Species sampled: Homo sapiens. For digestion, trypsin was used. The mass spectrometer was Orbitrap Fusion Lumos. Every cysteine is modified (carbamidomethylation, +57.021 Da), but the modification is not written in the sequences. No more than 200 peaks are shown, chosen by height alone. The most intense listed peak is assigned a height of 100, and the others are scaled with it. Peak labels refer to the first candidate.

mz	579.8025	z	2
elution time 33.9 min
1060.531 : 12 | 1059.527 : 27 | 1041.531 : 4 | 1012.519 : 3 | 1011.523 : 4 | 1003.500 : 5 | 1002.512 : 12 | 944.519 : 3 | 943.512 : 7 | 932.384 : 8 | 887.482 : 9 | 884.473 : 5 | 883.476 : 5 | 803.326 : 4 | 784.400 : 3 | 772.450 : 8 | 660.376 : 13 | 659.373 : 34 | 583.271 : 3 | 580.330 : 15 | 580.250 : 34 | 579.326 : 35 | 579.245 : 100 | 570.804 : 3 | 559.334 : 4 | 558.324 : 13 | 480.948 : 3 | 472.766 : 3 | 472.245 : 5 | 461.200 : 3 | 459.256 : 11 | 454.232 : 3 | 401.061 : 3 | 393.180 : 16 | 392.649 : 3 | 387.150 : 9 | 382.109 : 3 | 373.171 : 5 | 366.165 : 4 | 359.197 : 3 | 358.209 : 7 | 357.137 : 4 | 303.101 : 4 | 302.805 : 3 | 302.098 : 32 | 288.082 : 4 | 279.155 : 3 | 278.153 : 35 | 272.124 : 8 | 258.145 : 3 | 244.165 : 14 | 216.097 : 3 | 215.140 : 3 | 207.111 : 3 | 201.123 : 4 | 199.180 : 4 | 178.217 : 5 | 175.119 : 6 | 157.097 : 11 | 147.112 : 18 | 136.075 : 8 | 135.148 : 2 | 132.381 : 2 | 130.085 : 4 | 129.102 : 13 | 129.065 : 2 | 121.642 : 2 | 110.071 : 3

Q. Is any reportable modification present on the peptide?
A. Modifications to report: none.

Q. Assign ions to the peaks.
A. 129.102 [a(2)], 130.085 [y(1)-NH3], 147.112 [y(1)], 157.097 [b(2)], 201.123 [int TV], 215.140 [int LT], 216.097 [int TN], 244.165 [y(2)], 272.124 [b(3)], 288.082 [int GDD], 358.209 [y(3)], 387.150 [b(4)], 459.256 [y(4)], 558.324 [y(5)], 583.271 [b(6)-H2O], 659.373 [y(6)], 660.376 [y(6) iso1], 772.450 [y(7)], 887.482 [y(8)], 1002.512 [y(9)], 1059.527 [y(10)], 1060.531 [y(10) iso1]

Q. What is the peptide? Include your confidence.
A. VGDDLTVTNPK
Est. probability: 99%

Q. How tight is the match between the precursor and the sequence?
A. The theoretical m/z is 579.8037, which gives an error of -2.0 ppm.

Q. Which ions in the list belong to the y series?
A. y1, y2, y3, y4, y5, y6, y7, y8, y9 and y10.

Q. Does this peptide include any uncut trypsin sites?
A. It has none.

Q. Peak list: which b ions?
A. b2, b3 and b4.